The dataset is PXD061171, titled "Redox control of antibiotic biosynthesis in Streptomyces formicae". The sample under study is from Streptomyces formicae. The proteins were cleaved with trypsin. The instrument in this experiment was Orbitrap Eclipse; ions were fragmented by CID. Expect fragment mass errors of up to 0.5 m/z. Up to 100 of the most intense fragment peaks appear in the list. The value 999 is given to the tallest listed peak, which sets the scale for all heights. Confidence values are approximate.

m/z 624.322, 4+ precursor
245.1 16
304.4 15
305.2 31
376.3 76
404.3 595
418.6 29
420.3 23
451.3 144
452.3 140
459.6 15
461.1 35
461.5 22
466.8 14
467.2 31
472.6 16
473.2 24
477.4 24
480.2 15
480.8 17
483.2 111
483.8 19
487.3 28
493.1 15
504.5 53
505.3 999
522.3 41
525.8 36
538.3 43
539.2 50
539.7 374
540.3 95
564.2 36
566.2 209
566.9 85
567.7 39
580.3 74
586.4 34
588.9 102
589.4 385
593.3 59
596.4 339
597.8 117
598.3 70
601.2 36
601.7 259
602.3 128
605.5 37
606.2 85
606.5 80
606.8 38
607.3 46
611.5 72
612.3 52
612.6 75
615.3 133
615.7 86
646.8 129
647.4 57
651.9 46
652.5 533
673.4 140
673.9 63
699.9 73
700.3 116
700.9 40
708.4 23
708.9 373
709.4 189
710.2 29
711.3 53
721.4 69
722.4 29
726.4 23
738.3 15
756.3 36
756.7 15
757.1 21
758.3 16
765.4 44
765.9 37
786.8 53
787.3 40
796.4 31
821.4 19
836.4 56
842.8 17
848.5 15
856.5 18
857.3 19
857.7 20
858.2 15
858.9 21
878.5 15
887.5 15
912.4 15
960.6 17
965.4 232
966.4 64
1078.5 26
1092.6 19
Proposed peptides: {"[TMTpro]-DSDVDEILTANNEWHK[TMTpro]": 0.99}
PTMs: a TMTpro tag on the N-terminus and a TMTpro tag on K16 | Formula: C96[13C]14H170N24[15N]4O37 | Calculated mass: 2493.2633 Da | Source protein: Putative membrane protein (KY5_1313, A0A291Q3M7) | Position in protein: 40-55 | Protein's organism: Streptomyces formicae
Ion assignments:
451.3  y1
566.2  y6^2
601.7  y7^2
652.5  y8^2
708.9  y9^2
765.4  y10^2
420.3  b1
721.4  b4
836.4  b5
965.4  b6
483.2  b6^2
1078.5  b7
539.7  b7^2
596.4  b8^2
646.8  b9^2
673.4  b10-18^2
700.3  y9-17^2 or y9-18^2
722.4  b4 isotope
966.4  b6 isotope